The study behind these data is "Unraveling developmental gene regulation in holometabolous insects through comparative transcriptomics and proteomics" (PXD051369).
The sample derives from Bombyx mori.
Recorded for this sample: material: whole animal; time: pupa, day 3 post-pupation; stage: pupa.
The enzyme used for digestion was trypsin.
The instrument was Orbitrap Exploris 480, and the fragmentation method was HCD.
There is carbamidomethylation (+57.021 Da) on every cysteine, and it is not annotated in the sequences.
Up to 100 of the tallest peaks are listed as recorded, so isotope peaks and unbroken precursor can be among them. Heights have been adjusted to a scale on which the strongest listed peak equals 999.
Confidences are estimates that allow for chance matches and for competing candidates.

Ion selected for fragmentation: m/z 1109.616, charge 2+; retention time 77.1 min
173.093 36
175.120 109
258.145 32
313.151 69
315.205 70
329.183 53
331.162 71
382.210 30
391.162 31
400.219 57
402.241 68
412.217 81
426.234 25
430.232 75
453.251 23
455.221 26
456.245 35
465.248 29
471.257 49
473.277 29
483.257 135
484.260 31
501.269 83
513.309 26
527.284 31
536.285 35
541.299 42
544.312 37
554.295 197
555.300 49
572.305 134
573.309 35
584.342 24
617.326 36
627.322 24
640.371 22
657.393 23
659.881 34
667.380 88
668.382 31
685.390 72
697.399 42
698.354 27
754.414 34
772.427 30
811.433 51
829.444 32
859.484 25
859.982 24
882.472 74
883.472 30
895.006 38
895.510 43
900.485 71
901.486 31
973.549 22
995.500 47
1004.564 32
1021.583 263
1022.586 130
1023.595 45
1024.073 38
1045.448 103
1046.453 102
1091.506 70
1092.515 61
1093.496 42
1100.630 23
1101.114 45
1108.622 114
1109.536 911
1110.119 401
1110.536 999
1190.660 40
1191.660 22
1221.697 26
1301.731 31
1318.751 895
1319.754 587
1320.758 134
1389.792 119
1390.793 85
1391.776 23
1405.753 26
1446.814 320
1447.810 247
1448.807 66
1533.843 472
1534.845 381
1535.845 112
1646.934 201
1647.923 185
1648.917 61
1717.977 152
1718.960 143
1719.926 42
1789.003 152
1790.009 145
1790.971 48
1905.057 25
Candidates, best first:
* TATGVAALSGAPLSPGAVRPEPAK [confident]
Modified residues: none; Chemical formula: C97H164N28O31; Theoretical neutral mass: 2217.2117 Da; Explained intensity: 61%; Source protein: Carboxylesterase (732947, Q1HQ05); Residues: 235-258
Interpreted peaks:
mz,ion
173.093,b2
258.145,int. TGV
313.151,b4-H2O
315.205,y3
329.183,int. ATGV
331.162,b4
412.217,b5-H2O
426.234,y4-H2O
430.232,b5
473.277,a6
483.257,b6-H2O
484.260,b6-H2O isotope
501.269,b6
541.299,y5
544.312,a7
554.295,b7-H2O
555.300,b7-H2O isotope
572.305,b7
573.309,b7 isotope
657.393,a8
659.881,y13++
667.380,b8-H2O
668.382,b8-H2O isotope
685.390,b8
697.399,y6
754.414,b9-H2O
772.427,b9
811.433,b10-H2O
829.444,b10
859.484,y18++
859.982,y18++ isotope
882.472,b11-H2O
883.472,b11-H2O isotope
895.006,y19++
895.510,y19++ isotope
900.485,b11
901.486,b11 isotope
1004.564,y10-NH3
1021.583,y10
1022.586,y10 isotope
1023.595,y10 2nd isotope
1101.114,p-NH3++
1221.697,y12
1301.731,y13-NH3
1318.751,y13
1319.754,y13 isotope
1320.758,y13 2nd isotope
1389.792,y14
1390.793,y14 isotope
1446.814,y15
1447.810,y15 isotope
1448.807,y15 2nd isotope
1533.843,y16
1534.845,y16 isotope
1535.845,y16 2nd isotope
1646.934,y17
1717.977,y18
1789.003,y19
1790.009,y19 isotope